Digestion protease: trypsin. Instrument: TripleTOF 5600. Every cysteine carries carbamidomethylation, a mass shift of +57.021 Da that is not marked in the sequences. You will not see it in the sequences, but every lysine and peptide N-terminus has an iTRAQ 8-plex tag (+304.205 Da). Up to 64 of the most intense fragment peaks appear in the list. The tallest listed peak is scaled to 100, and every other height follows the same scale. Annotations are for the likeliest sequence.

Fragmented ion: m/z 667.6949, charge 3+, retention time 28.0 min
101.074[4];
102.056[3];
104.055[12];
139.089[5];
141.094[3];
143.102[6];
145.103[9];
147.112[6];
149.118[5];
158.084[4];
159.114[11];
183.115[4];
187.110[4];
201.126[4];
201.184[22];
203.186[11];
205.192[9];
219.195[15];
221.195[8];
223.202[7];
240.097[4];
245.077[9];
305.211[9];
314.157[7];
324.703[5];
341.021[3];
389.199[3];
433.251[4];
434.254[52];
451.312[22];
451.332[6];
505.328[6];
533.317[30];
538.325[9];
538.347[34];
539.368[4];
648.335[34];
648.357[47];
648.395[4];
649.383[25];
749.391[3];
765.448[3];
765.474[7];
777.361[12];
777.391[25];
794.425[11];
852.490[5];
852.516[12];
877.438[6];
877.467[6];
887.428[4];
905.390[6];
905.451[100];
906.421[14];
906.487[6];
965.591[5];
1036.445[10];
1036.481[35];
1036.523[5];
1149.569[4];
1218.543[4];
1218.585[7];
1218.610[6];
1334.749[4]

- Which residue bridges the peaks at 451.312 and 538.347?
  Difference 87.035, in line with serine (S) (residue mass 87.032).

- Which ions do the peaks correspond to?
  451.312 y1 +K
538.347 y2 +S
765.474 y4 +VQ
852.516 y5 +S
965.591 y6 +L
434.254 b1 +E
533.317 b2 +V
648.357 b3 +D
777.391 b4 +E
905.451 b5 +Q
1036.481 b6 +M
1149.569 b7 +L
648.395 y3-18
649.383 y3-17
324.703 y3-18^2
887.428 b5-18
1218.610 b8-18
505.328 a2
749.391 a4
245.077 DE internal
102.056 immonium E
104.055 immonium M
305.211 whole tag

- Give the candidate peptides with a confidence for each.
  EVDEQMLSVQSK (99%)

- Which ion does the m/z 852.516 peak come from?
  For m/z 852.516, the assignment is y5: the last 5 residues (SVQSK), charge 1+.

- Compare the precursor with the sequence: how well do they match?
  Theoretical m/z 667.6976; mass error -4.0 ppm.

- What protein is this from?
  Tubulin beta 4A class IVa (TUBB4A, A0ABI8ASP1), residues 485 to 496.

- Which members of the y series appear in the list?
  y1, y2, y4, y5 and y6.